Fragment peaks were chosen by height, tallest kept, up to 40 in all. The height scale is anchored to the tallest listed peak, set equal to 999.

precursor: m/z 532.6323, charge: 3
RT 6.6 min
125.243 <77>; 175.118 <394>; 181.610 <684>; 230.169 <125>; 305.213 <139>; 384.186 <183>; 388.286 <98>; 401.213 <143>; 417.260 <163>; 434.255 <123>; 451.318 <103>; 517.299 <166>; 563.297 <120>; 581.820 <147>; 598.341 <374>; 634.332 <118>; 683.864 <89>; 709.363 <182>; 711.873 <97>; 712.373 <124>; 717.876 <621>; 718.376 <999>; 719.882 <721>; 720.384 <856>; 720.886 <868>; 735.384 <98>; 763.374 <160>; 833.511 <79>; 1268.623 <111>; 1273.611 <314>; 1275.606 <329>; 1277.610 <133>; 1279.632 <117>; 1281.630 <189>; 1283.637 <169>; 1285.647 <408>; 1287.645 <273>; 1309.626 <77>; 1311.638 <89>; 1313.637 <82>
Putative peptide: [TMTpro]-EEAEK[TMTpro]PER
ID confidence: 99%
Close rivals: none
Elemental formula: C56[13C]14H116N14[15N]4O23 | Calculated mass: 1594.8812 Da | Precursor mass error: -3.8 ppm | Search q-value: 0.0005 | Organism: Homo sapiens | Measured neutral mass: 1594.875 Da
Annotation:
125.243 <77> [?]; 175.118 <394> [y1]; 181.610 <684> [?]; 230.169 <125> [?]; 305.213 <139> [intact tag]; 384.186 <183> [y3-NH3]; 388.286 <98> [?]; 401.213 <143> [y3]; 417.260 <163> [y4²⁺]; 434.255 <123> [b1]; 451.318 <103> [?]; 517.299 <166> [y6²⁺]; 563.297 <120> [b2]; 581.820 <147> [y7²⁺]; 598.341 <374> [b5²⁺]; 634.332 <118> [b3]; 683.864 <89> [?]; 709.363 <182> [?]; 711.873 <97> [?]; 712.373 <124> [?]; 717.876 <621> [?]; 718.376 <999> [?]; 719.882 <721> [?]; 720.384 <856> [?]; 720.886 <868> [?]; 735.384 <98> [a4]; 763.374 <160> [b4]; 833.511 <79> [y4]; 1268.623 <111> [?]; 1273.611 <314> [?]; 1275.606 <329> [?]; 1277.610 <133> [?]; 1279.632 <117> [?]; 1281.630 <189> [?]; 1283.637 <169> [?]; 1285.647 <408> [?]; 1287.645 <273> [?]; 1309.626 <77> [?]; 1311.638 <89> [?]; 1313.637 <82> [?]

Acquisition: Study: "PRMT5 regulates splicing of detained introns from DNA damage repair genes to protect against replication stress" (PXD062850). Biological source: Homo sapiens. The sample: material: Merkel cell carcinoma cells. The proteins were cleaved with trypsin. The spectra come from Orbitrap Eclipse, and fragmentation was by HCD.